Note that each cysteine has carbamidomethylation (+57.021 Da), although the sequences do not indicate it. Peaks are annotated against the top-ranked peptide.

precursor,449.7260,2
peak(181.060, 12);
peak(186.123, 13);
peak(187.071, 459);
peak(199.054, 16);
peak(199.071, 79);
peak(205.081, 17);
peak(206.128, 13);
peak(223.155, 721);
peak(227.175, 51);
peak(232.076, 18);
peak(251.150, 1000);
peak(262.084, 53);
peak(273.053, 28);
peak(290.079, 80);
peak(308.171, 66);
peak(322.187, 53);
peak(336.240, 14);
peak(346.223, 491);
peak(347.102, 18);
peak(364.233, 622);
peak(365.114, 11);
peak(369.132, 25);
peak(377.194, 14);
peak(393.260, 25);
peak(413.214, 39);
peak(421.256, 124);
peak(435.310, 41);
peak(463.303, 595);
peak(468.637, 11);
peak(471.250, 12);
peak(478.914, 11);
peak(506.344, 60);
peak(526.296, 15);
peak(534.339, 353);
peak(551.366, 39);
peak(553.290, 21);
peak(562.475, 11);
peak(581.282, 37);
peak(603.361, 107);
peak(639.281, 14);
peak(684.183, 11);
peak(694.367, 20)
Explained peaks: 187.071 = y2-H2O+ | 205.081 = y2+ | 223.155 = a2+ | 227.175 = internal-II | 232.076 = internal-AC | 251.150 = b2+ | 262.084 = internal-CE-CO | 290.079 = internal-CE | 336.240 = a3+ | 346.223 = b3-H2O+ | 347.102 = y3-H2O+ | 364.233 = b3+ | 365.114 = y3+ | 435.310 = a4+ | 463.303 = b4+ | 506.344 = a5+ | 534.339 = b5+ | 694.367 = b6+
Suggested sequence: HIIVACEG
Certainty: very likely
Modifications: only the fixed ones
Elemental formula: C38H63N11O12S
Calculated monoisotopic mass: 897.4378 Da
Precursor error: -0.4 ppm
Matched intensity: 85%
Bonds covered: 5 of 7
Precursor neutral mass: 897.437 Da

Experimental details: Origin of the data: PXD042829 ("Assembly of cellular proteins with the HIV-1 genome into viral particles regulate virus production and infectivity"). The sample was obtained from Homo sapiens. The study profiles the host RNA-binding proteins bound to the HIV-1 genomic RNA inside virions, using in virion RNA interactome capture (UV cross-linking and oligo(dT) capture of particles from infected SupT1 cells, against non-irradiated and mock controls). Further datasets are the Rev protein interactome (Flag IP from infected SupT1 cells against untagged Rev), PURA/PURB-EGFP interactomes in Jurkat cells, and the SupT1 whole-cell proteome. The sample: strain: SupT1; material: virion RNA interactome capture eluate (oligo(dT) capture of purified viral particles). Proteins were subjected to digestion with trypsin. The instrument in this experiment was Q Exactive. Where isotope peaks gave a fragment's charge, it was converted to its singly charged m/z.